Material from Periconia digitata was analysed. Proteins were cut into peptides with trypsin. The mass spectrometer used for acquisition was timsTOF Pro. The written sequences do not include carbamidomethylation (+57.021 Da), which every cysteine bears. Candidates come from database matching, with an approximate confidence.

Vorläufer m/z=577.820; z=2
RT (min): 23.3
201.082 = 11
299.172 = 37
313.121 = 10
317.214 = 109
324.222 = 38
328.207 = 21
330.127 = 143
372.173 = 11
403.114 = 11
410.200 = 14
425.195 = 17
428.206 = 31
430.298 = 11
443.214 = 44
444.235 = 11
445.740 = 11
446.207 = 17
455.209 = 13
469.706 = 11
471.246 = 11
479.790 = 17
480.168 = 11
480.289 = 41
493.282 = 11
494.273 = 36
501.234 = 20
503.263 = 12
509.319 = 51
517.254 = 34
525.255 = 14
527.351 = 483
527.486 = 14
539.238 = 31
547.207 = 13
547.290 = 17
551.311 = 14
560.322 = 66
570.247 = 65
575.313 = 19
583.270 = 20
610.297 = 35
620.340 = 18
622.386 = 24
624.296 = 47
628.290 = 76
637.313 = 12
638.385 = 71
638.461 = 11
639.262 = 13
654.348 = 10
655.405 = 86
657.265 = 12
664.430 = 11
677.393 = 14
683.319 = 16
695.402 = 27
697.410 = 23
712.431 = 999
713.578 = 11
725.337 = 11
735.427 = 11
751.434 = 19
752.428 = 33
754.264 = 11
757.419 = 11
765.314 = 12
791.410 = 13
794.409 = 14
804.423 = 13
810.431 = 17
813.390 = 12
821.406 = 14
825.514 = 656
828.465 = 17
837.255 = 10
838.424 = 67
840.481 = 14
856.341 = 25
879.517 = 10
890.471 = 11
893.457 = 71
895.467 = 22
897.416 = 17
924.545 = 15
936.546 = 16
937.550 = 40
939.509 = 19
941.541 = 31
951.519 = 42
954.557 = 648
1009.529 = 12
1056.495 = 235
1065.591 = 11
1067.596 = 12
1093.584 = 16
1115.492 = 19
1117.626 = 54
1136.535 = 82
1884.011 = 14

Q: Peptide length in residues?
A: 11 residues in total.

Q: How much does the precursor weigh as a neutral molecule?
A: The value is 1153.625 Da, the product of (m/z − 1.00728) and 2.

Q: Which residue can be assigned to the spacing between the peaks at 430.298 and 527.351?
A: Gap 97.053: proline (P), residue mass 97.053.

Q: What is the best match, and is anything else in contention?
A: {"AEELGQPILGK": "high"}

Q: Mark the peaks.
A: 317.214 -> y(3) +LGK; 430.298 -> y(4) +I; 527.351 -> y(5) +P; 655.405 -> y(6) +Q; 328.207 -> y(6)++; 712.431 -> y(7) +G; 825.514 -> y(8) +L; 954.557 -> y(9) +E; 201.082 -> b(2) +AE; 330.127 -> b(3) +E; 443.214 -> b(4) +L; 628.290 -> b(6) +GQ; 725.337 -> b(7) +P; 838.424 -> b(8) +I; 951.519 -> b(9) +L; 638.385 -> y(6)-NH3; 695.402 -> y(7)-NH3; 936.546 -> y(9)-H2O; 1065.591 -> y(10)-H2O; 425.195 -> b(4)-H2O; 821.406 -> b(8)-NH3; 810.431 -> a(8); 372.173 -> int(EEL)

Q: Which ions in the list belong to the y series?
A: y3, y4, y5, y6, y7, y8 and y9.

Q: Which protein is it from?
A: Uncharacterized protein (PDIGIT_LOCUS4365, A0A9W4XH03), residues 286 to 296.

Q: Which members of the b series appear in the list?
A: b2, b3, b4, b6, b7, b8 and b9.